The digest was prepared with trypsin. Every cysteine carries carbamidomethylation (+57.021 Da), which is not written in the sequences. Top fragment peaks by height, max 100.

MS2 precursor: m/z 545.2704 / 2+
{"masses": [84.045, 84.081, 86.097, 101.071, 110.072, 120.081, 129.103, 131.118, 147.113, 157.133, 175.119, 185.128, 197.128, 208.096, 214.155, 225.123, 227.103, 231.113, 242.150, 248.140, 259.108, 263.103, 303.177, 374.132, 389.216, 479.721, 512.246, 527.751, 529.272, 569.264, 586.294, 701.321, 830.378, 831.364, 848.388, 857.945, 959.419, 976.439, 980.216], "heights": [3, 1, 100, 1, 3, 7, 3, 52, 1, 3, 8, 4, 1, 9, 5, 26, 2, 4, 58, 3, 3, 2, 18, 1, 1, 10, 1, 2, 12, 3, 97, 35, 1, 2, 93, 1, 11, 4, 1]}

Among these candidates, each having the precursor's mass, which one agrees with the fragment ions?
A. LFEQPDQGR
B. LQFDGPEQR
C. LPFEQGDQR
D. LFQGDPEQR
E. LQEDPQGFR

B - LQFDGPEQR.

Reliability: 99%
Fragment matches: immonium E-H2O at 84.045; immonium L/I at 86.097; immonium Q at 101.071; immonium F at 120.081; y1 at 175.119; a2 at 214.155; b2-NH3 at 225.123; int. PE at 227.103; b2 at 242.150; int. FD at 263.103; y2 at 303.177; b3 at 389.216; y8-H2O++ at 479.721; y4-NH3 at 512.246; y4 at 529.272; y5-NH3 at 569.264; y5 at 586.294; y6 at 701.321; y7-H2O at 830.378; y7-NH3 at 831.364; y7 at 848.388; y8-NH3 at 959.419; y8 at 976.439